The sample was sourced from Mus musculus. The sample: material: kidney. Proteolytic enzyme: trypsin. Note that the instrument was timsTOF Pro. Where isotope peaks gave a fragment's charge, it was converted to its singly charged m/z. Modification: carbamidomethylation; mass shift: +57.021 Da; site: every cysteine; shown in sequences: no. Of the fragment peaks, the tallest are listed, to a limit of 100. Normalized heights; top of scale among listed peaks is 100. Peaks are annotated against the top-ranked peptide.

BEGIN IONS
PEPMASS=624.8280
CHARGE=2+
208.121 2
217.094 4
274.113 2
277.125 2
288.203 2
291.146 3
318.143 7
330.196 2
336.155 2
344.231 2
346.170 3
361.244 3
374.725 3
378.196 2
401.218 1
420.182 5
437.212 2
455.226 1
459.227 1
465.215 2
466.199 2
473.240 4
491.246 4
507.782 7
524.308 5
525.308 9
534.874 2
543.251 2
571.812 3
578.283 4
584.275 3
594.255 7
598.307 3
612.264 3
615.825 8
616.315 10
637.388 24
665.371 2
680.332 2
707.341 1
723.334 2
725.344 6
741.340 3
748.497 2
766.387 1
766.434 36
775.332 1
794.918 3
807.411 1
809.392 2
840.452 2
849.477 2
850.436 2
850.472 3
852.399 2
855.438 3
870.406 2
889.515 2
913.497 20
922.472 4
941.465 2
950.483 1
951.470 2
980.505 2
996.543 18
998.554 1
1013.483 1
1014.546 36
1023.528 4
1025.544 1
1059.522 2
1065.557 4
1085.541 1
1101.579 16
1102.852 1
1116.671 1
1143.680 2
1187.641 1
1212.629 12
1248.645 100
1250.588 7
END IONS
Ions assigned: 217.094 (b2-H2O); 318.143 (b3-H2O); 336.155 (b3); 361.244 (y2); 465.215 (b4-H2O); 491.246 (internal TFEL); 507.782 (y7²⁺); 524.308 (y3); 594.255 (b5-H2O); 612.264 (b5); 615.825 (precursor-H2O²⁺); 616.315 (precursor-NH3²⁺); 637.388 (y4); 707.341 (b6-H2O); 725.344 (b6); 766.434 (y5); 870.406 (b7-H2O); 913.497 (y6); 996.543 (y7-H2O); 1014.546 (y7); 1101.579 (y8); 1248.645 (precursor)
Interpretation: FSTFELYK[hydroxyisobutyryl]K
Confidence: moderate, 75%
Competing matches: FSTFELYKK[hydroxyisobutyryl] (very weak, 10%)
The site of the modification is ambiguous.
From protein: Mitochondrial 2-oxodicarboxylate carrier (Slc25a21, Q8BZ09); Species: Mus musculus; Observed mass: 1247.641 Da